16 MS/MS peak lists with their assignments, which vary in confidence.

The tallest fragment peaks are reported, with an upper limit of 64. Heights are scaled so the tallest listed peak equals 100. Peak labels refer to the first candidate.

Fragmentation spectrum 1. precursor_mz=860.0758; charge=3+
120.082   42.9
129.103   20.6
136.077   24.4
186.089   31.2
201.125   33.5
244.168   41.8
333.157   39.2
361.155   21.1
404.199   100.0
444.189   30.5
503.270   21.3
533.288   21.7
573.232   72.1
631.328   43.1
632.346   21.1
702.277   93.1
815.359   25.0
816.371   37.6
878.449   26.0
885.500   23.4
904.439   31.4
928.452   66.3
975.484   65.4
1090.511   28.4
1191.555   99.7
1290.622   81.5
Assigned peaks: 244.17 is y2 +PK, 404.20 is y3 +C[+57.0215], 503.27 is y4 +V, 631.33 is y5 +Q, 904.44 is y7 +C[+57.0215]I, 975.48 is y8 +A, 1090.51 is y9 +D, 1191.56 is y10 +T, 1290.62 is y11 +V, 444.19 is b4, 573.23 is b5 +E, 702.28 is b6 +E, 815.36 is b7 +I, 928.45 is b8 +I, 129.10 is y1-H2O, 186.09 is internal GQ, 201.13 is internal SL, 333.16 is internal FGQ, 361.16 is internal IC[+57.0215]S, 120.08 is F immonium
Best candidate: [-17.0265]-QFGQEEIIC[+57.0215]SLVTDAC[+57.0215]IQVC[+57.0215]PK (confident, 99%)
Mass error: +5.5 ppm
Species: Arabidopsis thaliana
Residues the ladder does not order: Q1-Q4, C9-L11, C16-I17, P21-K22

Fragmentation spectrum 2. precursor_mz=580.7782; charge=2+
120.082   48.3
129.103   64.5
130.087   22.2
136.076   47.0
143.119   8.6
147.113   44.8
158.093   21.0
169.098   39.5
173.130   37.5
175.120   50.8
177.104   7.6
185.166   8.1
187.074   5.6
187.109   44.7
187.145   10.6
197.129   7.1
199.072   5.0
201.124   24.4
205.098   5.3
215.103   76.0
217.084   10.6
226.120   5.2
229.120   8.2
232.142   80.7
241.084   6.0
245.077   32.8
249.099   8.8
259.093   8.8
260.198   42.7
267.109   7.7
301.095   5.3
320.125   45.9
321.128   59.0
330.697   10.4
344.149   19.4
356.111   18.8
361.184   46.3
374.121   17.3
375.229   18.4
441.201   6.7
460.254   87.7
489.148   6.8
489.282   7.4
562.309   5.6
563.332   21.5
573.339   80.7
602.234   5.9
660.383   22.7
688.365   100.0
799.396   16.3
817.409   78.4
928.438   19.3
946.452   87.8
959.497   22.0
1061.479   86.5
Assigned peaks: 175.12 is y1 +R, 232.14 is y2 +G, 361.18 is y3 +E, 460.25 is y4 +V, 573.34 is y5 +I, 688.37 is y6 +D, 817.41 is y7 +E, 946.45 is y8 +E, 1061.48 is y9 +D, 215.10 is b2 +VD, 344.15 is b3 +E, 158.09 is y1-NH3, 799.40 is y7-H2O, 928.44 is y8-H2O, 187.11 is a2, 187.07 is internal EG, 201.12 is internal DI-CO, 217.08 is internal DE-CO, 229.12 is internal DI, 241.08 is internal EE-H2O, 245.08 is internal DE, 259.09 is internal EE, 356.11 is internal DEE-H2O, 374.12 is internal DEE, 489.15 is internal DEED
Best candidate: VDEEDIVEGR (confident, 99%)
Mass error: +5.3 ppm
Residues the ladder does not order: none

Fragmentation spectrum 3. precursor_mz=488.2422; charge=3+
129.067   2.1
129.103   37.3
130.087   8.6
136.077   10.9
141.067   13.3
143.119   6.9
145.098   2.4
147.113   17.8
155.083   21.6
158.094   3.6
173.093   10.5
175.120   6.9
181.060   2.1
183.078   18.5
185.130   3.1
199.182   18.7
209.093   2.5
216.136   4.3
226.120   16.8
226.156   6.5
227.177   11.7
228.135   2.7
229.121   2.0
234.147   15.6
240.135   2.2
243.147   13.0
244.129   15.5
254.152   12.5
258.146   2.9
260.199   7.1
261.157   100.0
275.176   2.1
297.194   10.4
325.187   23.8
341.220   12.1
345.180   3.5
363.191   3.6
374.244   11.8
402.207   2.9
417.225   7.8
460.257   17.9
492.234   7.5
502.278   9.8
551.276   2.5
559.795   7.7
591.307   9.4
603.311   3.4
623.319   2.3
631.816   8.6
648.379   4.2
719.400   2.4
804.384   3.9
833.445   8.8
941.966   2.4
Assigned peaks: 147.11 is y1 +K, 234.15 is y2 +S, 363.19 is y3 +E, 492.23 is y4 +E, 591.31 is y5 +V, 719.40 is y6 +K, 833.45 is y7 +N, 417.23 is y7^2, 502.28 is y9^2 +GI, 559.80 is y10^2 +D, 603.31 is y11^2 +S, 631.82 is y12^2 +G, 129.10 is y1-H2O, 130.09 is y1-NH3, 216.14 is y2-H2O, 345.18 is y3-H2O, 551.28 is y10-NH3^2, 183.08 is b2-H2O, 173.09 is a2
Best candidate: EAGSDGINKVEESK (confident, 99%)
Mass error: +6.9 ppm
Residues the ladder does not order: E1-A2, G6-I7

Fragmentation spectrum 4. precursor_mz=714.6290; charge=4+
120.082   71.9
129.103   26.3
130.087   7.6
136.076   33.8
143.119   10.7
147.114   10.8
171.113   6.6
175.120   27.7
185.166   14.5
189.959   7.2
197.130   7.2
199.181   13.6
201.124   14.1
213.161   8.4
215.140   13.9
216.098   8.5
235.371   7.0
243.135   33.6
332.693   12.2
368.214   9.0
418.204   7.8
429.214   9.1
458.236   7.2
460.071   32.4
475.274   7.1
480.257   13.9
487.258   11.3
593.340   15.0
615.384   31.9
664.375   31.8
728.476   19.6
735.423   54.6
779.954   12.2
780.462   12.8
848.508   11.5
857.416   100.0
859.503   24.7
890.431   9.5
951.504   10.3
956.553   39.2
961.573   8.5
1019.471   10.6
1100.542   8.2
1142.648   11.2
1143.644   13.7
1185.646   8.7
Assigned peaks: 147.11 is y1 +K, 615.38 is y7, 728.48 is y8 +L, 859.50 is y9 +M, 1142.65 is y12 +PSV, 480.26 is b5, 593.34 is b6 +I, 664.38 is b7 +A, 332.69 is b7^2, 735.42 is b8 +A, 368.21 is b8^2, 848.51 is b9 +I, 475.27 is b10^2 +T, 857.42 is b17^2, 129.10 is y1-H2O, 130.09 is y1-NH3, 201.12 is y2-NH3, 143.12 is internal LG-CO, 171.11 is internal LG, 185.17 is internal VI-CO, 197.13 is internal IT-H2O, 213.16 is internal VI, 215.14 is internal IT, 216.10 is internal TN, 1143.64 is y12+i
Best candidate: HGSVVIAAITSC[+57.0215]TNTSNPSVMLGAGLVAK (fairly confident, 90%)
Mass error: +6.6 ppm
Residues the ladder does not order: H1-V5, S11-N17, P18-V20, G23-A28

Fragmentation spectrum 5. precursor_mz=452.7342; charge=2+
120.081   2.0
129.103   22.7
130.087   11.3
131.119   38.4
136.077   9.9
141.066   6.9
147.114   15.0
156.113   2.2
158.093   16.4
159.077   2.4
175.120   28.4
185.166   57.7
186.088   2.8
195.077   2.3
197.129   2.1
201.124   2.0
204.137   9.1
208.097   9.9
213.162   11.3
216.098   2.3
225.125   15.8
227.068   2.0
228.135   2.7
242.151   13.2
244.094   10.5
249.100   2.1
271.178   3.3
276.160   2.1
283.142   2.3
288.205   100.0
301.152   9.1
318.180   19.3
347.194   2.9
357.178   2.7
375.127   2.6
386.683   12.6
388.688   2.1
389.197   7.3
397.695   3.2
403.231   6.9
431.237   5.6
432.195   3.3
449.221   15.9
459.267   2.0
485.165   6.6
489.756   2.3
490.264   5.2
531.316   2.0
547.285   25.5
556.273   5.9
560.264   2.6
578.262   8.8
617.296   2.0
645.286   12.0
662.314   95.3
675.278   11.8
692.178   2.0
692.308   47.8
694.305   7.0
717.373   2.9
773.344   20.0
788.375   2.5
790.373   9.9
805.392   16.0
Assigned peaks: 147.11 is y1 +K, 204.14 is y2 +G, 318.18 is y3 +N, 449.22 is y4 +M, 578.26 is y5 +E, 692.31 is y6 +N, 805.39 is y7 +L, 213.16 is b2 +VL, 129.10 is y1-H2O, 130.09 is y1-NH3, 301.15 is y3-NH3, 432.20 is y4-NH3, 675.28 is y6-NH3, 788.38 is y7-NH3, 185.17 is a2, 357.18 is internal LNE
Best candidate: VLNEMNGK (confident, 99%)
Mass error: +6.0 ppm
Residues the ladder does not order: none

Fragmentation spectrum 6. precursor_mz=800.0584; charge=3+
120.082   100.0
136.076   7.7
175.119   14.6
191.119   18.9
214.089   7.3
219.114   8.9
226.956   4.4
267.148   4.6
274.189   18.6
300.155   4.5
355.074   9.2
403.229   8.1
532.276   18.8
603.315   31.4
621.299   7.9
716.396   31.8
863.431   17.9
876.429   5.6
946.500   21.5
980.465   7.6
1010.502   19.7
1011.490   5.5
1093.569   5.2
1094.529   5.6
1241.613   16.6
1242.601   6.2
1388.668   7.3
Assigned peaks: 175.12 is y1 +R, 274.19 is y2 +V, 403.23 is y3 +E, 532.28 is y4 +E, 603.32 is y5 +A, 716.40 is y6 +L, 863.43 is y7 +M[+15.9949], 1010.50 is y8 +F, 219.11 is b2 +FA, 1094.53 is b10, 1241.61 is b11 +F, 621.30 is b11^2, 1388.67 is b12 +F, 946.50 is y8-CH4SO, 1093.57 is y9-CH4SO, 191.12 is a2, 120.08 is F immonium
Best candidate: FAGEPEHVINFFFM[+15.9949]LAEEVR (confident, 99%)
Mass error: +2.9 ppm
Residues the ladder does not order: F1-A2, G3-N10

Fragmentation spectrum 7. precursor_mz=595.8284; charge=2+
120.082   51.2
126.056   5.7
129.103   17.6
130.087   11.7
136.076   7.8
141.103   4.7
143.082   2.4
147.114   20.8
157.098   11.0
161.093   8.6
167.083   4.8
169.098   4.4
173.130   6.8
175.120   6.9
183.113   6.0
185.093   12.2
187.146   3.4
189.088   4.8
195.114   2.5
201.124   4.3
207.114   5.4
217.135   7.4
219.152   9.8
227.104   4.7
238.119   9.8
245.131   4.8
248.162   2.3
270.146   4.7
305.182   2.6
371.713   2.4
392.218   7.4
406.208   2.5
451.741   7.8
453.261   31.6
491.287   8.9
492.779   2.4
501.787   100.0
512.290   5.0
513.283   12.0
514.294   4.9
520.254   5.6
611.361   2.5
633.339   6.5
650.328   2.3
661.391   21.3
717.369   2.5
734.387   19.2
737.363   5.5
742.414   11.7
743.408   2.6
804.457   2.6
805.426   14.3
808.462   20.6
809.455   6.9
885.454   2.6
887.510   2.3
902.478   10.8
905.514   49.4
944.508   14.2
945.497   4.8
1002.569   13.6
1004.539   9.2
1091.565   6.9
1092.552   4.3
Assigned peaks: 147.11 is y1 +K, 248.16 is y2 +T, 305.18 is y3 +G, 392.22 is y4 +S, 491.29 is y5 +V, 661.39 is y7 +GI, 808.46 is y8 +F, 905.51 is y9 +P, 453.26 is y9^2, 1002.57 is y10 +P, 501.79 is y10^2, 189.09 is b2 +TS, 129.10 is y1-H2O, 130.09 is y1-NH3, 887.51 is y9-H2O, 492.78 is y10-H2O^2, 161.09 is a2, 157.10 is internal SP-CO, 167.08 is internal SP-H2O, 185.09 is internal SP, 195.11 is internal PP, 217.14 is internal PF-CO, 245.13 is internal PF, 512.29 is internal PPFGI, 611.36 is internal PPFGIV, 120.08 is F immonium
Best candidate: TSPPFGIVSGTK (confident, 99%)
Mass error: +6.7 ppm
Residues the ladder does not order: T1-S2, G6-I7

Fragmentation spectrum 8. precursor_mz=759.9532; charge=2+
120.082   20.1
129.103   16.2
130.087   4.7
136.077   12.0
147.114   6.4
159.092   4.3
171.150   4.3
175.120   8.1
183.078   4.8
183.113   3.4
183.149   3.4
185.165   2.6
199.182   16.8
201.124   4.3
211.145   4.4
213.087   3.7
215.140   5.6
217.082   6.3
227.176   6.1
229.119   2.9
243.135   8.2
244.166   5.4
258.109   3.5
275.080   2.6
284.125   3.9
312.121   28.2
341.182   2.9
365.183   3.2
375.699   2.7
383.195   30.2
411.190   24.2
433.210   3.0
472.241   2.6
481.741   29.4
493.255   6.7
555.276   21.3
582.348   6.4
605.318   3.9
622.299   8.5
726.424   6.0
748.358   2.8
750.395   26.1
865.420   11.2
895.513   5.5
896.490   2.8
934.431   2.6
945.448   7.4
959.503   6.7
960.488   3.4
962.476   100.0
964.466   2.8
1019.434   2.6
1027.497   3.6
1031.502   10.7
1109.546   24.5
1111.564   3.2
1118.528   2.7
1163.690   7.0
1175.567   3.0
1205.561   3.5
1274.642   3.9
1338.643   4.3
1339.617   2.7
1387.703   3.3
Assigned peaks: 147.11 is y1 +K, 244.17 is y2 +P, 726.42 is y6, 1163.69 is y10, 582.35 is y10^2, 243.14 is b2 +EL, 129.10 is y1-H2O, 130.09 is y1-NH3, 215.14 is a2
Best candidate: ELLPLVQPEQKPK (fairly confident, 90%)
Mass error: +6.7 ppm
Residues the ladder does not order: E1-L2, P4-Q7, P8-K11

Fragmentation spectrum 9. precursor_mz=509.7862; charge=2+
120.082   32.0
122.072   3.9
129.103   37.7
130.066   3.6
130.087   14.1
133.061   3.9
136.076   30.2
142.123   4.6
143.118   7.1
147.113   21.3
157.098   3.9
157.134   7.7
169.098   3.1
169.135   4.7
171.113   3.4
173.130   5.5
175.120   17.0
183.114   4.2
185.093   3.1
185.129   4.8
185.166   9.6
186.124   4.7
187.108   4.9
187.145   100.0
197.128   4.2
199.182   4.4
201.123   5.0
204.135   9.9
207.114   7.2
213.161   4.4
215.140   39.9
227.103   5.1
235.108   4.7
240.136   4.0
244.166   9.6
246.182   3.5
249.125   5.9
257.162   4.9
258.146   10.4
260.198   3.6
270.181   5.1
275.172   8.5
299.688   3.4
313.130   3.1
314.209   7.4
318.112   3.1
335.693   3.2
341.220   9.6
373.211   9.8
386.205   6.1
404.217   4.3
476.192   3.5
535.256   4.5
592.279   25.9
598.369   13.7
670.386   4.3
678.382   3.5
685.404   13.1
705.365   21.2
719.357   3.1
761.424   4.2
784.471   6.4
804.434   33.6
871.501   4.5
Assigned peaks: 147.11 is y1 +K, 275.17 is y2 +Q, 404.22 is y3 +E, 535.26 is y4 +M, 592.28 is y5 +G, 705.37 is y6 +L, 804.43 is y7 +V, 215.14 is b2 +TI, 314.21 is b3 +V, 129.10 is y1-H2O, 130.09 is y1-NH3, 257.16 is y2-H2O, 258.15 is y2-NH3, 386.21 is y3-H2O, 197.13 is b2-H2O, 187.15 is a2, 143.12 is internal LG-CO, 171.11 is internal LG, 185.17 is internal IV-CO, 213.16 is internal IV, 270.18 is internal VLG, 318.11 is internal GME
Best candidate: TIVLGMEQK (confident, 99%)
Mass error: +4.9 ppm
Residues the ladder does not order: T1-I2

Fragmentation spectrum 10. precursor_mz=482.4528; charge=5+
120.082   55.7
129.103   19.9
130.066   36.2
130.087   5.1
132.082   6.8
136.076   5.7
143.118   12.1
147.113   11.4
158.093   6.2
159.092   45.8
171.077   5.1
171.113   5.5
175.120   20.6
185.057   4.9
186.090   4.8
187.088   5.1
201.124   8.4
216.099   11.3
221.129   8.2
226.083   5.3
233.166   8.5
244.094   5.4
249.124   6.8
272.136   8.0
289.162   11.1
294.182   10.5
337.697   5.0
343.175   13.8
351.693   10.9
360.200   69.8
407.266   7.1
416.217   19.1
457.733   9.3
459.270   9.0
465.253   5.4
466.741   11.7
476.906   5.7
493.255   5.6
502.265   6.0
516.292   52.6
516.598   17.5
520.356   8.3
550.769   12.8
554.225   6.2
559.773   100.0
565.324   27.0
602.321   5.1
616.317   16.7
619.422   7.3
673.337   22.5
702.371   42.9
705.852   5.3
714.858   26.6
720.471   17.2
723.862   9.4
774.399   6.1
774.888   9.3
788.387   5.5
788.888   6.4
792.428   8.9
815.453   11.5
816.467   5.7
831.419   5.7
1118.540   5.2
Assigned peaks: 175.12 is y1 +R, 289.16 is y2 +N, 360.20 is y3 +A, 459.27 is y4 +V, 516.29 is y5 +G, 815.45 is y7 +LW, 565.32 is b5, 351.69 is b6^2 +H, 831.42 is b7 +E, 416.22 is b7^2, 466.74 is b8^2 +T, 502.27 is b9^2 +A, 1118.54 is b10 +D, 559.77 is b10^2, 616.32 is b11^2 +I, 673.34 is b12^2 +N, 723.86 is b13^2 +T, 158.09 is y1-NH3, 272.14 is y2-NH3, 343.18 is y3-NH3, 457.73 is b8-H2O^2, 493.26 is b9-H2O^2, 550.77 is b10-H2O^2, 714.86 is b13-H2O^2, 788.39 is b14-H2O^2, 788.89 is b14-NH3^2, 143.12 is internal VA-CO, 171.11 is internal VA, 186.09 is internal AN, 216.10 is internal NT, 221.13 is internal TF-CO, 249.12 is internal TF, 120.08 is F immonium, 159.09 is W immonium
Best candidate: RLTGHHETADINTFLWGVANR (confident, 99%)
Mass error: +5.4 ppm
Residues the ladder does not order: R1-H5, L15-W16

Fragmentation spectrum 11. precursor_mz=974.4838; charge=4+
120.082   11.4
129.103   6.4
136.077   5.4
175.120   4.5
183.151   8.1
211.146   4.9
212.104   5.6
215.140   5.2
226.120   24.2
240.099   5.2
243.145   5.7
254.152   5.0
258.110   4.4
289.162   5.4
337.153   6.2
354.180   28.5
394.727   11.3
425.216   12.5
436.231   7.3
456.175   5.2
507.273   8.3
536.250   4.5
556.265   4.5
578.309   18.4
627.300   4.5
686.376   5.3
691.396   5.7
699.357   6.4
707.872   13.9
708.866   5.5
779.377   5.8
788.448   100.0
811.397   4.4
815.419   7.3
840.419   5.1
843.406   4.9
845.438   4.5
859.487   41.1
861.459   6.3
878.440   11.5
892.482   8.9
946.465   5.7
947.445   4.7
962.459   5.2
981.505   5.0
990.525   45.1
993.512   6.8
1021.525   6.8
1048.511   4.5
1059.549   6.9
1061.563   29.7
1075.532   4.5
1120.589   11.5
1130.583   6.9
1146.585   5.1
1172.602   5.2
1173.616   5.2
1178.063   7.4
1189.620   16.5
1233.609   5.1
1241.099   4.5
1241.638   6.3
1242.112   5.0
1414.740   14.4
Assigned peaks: 175.12 is y1 +R, 289.16 is y3 +GG, 436.23 is y4 +F, 507.27 is y5 +A, 578.31 is y6 +A, 691.40 is y7 +I, 788.45 is y8 +P, 394.73 is y8^2, 859.49 is y9 +A, 990.53 is y10 +M, 1061.56 is y11 +A, 1189.62 is y12 +Q, 1414.74 is y14 +PQ, 707.87 is y14^2, 686.38 is b6, 815.42 is b7 +E, 962.46 is b8 +M[+15.9949], 1075.53 is b9 +L, 1146.59 is b10 +A, 1233.61 is b11 +S, 811.40 is b15^2, 1241.10 is b24^2, 1172.60 is y12-NH3, 699.36 is y14-NH3^2, 556.27 is b5-NH3, 183.15 is internal PI-CO, 211.15 is internal PI, 215.14 is internal TL, 226.12 is internal PQ, 354.18 is internal PQQ, 425.22 is internal PQQA, 627.30 is internal PQQAMA, 120.08 is F immonium
Best candidate: VDKETLEM[+15.9949]LASLGMSDTSGISAVEPQQAMAPIAAFGGR (leaning, 70%); else VDKETLEMLASLGM[+15.9949]SDTSGISAVEPQQAMAPIAAFGGR (doubtful, 25%)
Species: Arabidopsis thaliana

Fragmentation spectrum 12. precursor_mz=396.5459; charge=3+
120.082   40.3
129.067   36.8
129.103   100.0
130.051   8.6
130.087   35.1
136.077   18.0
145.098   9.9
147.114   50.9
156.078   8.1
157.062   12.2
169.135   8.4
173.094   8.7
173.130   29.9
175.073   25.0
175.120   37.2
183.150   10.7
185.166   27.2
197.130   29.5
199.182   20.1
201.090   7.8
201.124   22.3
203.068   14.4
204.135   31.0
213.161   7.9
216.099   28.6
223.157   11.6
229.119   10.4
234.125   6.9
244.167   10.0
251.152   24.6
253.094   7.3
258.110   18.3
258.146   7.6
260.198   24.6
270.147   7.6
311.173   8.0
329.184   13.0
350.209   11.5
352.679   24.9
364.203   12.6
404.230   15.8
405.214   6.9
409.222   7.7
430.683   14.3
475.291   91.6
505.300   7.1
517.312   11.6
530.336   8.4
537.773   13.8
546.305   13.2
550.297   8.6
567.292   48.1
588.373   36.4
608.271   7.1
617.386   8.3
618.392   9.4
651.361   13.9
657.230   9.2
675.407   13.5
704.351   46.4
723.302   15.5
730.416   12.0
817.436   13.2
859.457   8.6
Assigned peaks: 175.12 is y1 +R, 404.23 is y3 +TQ, 567.29 is y4 +Y, 704.35 is y5 +H, 352.68 is y5^2, 817.44 is y6 +L, 409.22 is y6^2, 537.77 is y9^2 +GAE, 311.17 is b6^2, 136.08 is Y immonium
Best candidate: IGAELHYTQR (confident, 99%)
Mass error: +5.4 ppm
Residues the ladder does not order: G2-E4, T8-Q9

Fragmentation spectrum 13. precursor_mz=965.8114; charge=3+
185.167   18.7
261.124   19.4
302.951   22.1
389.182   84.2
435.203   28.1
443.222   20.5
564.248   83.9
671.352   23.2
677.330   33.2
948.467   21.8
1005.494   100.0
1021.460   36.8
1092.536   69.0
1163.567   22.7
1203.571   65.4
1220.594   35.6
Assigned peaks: 435.20 is y3 +C[+57.0215]QK, 564.25 is y4 +E, 677.33 is y5 +I, 948.47 is y8 +GTL, 1005.49 is y9 +G, 1092.54 is y10 +S, 1220.59 is y11 +Q, 1021.46 is b10, 1203.57 is y11-NH3
Best candidate: EGNPAGC[+57.0215]HVVIVDDLVQSGGTLIEC[+57.0215]QK (fairly confident, 90%)
Mass error: +7.6 ppm
Residues the ladder does not order: E1-V10, I11-V16, G20-L22, C25-K27

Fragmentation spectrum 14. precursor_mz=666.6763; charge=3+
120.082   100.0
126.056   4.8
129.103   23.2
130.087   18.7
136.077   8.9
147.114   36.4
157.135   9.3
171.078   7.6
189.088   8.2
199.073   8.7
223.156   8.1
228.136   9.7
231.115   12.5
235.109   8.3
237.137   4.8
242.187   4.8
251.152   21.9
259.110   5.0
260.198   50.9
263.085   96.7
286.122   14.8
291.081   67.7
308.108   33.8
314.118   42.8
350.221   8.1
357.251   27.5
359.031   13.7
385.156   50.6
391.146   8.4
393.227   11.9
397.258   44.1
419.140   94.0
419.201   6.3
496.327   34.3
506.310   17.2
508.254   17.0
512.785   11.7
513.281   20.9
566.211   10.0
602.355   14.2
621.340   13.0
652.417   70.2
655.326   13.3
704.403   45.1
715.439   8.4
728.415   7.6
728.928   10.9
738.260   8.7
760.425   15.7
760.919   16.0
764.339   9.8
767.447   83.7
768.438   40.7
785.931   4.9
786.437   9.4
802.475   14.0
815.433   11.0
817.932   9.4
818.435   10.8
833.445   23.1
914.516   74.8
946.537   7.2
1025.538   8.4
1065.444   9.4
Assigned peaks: 147.11 is y1 +K, 260.20 is y2 +L, 602.36 is y5 +NLD, 715.44 is y6 +I, 802.48 is y7 +S, 760.43 is y13^2, 817.93 is y14^2 +D, 129.10 is y1-H2O, 130.09 is y1-NH3, 242.19 is y2-H2O, 393.23 is y7-NH3^2, 199.07 is b2-H2O, 764.34 is b6-H2O, 1065.44 is b9-H2O, 189.09 is a2, 120.08 is F immonium, 818.44 is y14^2+i
Best candidate: ESFDFRPGM[+15.9949]ISINLDLK (fairly confident, 90%)
Mass error: +7.1 ppm
Species: Arabidopsis thaliana
Residues the ladder does not order: E1-F3, F5-I10, N13-D15

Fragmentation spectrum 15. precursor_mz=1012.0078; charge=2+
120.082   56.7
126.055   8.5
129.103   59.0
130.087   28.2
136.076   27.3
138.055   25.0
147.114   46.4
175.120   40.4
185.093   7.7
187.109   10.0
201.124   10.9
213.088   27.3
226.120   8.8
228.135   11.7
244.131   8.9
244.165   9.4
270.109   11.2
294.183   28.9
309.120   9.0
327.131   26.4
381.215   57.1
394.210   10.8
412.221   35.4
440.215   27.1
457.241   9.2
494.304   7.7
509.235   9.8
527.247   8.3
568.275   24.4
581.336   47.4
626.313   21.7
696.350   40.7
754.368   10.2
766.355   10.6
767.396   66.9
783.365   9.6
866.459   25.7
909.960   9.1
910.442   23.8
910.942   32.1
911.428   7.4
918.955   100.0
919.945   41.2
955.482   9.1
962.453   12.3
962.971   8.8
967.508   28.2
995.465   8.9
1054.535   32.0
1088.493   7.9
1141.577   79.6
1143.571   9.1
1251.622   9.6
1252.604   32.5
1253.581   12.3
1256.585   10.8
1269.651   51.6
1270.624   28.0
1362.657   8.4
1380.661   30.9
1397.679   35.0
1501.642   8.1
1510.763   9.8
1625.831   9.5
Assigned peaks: 147.11 is y1 +K, 294.18 is y2 +F, 381.22 is y3 +S, 494.30 is y4 +I, 581.34 is y5 +S, 696.35 is y6 +D, 767.40 is y7 +A, 866.46 is y8 +V, 967.51 is y9 +T, 1054.54 is y10 +S, 1141.58 is y11 +S, 1269.65 is y12 +Q, 1397.68 is y13 +Q, 1510.76 is y14 +L, 918.96 is y18^2, 962.45 is y19^2 +S, 187.11 is b2 +VS, 626.31 is b7, 754.37 is b8 +Q, 129.10 is y1-H2O, 130.09 is y1-NH3, 1251.62 is y12-H2O, 1252.60 is y12-NH3, 1380.66 is y13-NH3, 909.96 is y18-H2O^2, 910.44 is y18-NH3^2, 185.09 is internal SP, 201.12 is internal TV, 213.09 is internal PD, 228.14 is internal GGL, 270.11 is internal PDG, 327.13 is internal PDGG, 440.22 is internal PDGGL, 457.24 is internal LQQS, 568.28 is internal PDGGLQ, 120.08 is F immonium, 910.94 is y18-NH3^2+i
Best candidate: VSPDGGLQQSSTVADSISFK (confident, 99%)
Mass error: +5.2 ppm
Species: Arabidopsis thaliana
Residues the ladder does not order: P3-G6

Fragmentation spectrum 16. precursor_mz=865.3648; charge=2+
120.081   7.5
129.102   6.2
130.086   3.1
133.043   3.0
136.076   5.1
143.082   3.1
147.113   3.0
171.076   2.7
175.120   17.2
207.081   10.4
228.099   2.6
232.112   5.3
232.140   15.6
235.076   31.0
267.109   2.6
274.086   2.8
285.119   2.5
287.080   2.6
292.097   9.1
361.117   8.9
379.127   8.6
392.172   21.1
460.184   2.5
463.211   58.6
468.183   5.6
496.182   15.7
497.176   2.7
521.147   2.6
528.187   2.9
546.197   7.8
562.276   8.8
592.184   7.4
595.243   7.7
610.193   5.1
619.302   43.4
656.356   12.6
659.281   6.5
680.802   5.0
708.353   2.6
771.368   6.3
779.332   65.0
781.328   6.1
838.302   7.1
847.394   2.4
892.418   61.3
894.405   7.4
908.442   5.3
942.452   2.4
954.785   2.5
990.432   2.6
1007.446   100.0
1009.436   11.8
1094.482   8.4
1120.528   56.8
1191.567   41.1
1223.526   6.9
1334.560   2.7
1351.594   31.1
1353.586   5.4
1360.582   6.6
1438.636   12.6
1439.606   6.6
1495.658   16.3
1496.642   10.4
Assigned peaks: 175.12 is y1 +R, 232.14 is y2 +G, 392.17 is y3 +C[+57.0215], 463.21 is y4 +A, 562.28 is y5 +V, 619.30 is y6 +G, 779.33 is y7 +C[+57.0215], 892.42 is y8 +L, 1007.45 is y9 +D, 1120.53 is y10 +L, 1191.57 is y11 +A, 1351.59 is y12 +C[+57.0215], 1438.64 is y13 +S, 1495.66 is y14 +G, 235.08 is b2 +M[+15.9949]S, 292.10 is b3 +G, 379.13 is b4 +S, 610.19 is b6 +C[+57.0215]A, 838.30 is b8 +LD, 1334.56 is y12-NH3, 171.08 is b2-CH4SO, 228.10 is b3-CH4SO, 274.09 is b3-H2O, 361.12 is b4-H2O, 521.15 is b5-H2O, 546.20 is b6-CH4SO, 592.18 is b6-H2O, 659.28 is b7-CH4SO, 207.08 is a2, 133.04 is C(cam) immonium
Best candidate: M[+15.9949]SGSC[+57.0215]ALDLC[+57.0215]GVAC[+57.0215]GR (confident, 99%)
Mass error: +5.7 ppm
Residues the ladder does not order: M1-S2

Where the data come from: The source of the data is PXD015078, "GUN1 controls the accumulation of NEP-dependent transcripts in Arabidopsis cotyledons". Sample species: Arabidopsis thaliana. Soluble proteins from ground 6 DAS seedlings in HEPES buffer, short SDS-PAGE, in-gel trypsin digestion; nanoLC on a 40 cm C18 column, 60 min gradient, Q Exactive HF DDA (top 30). enzyme=trypsin.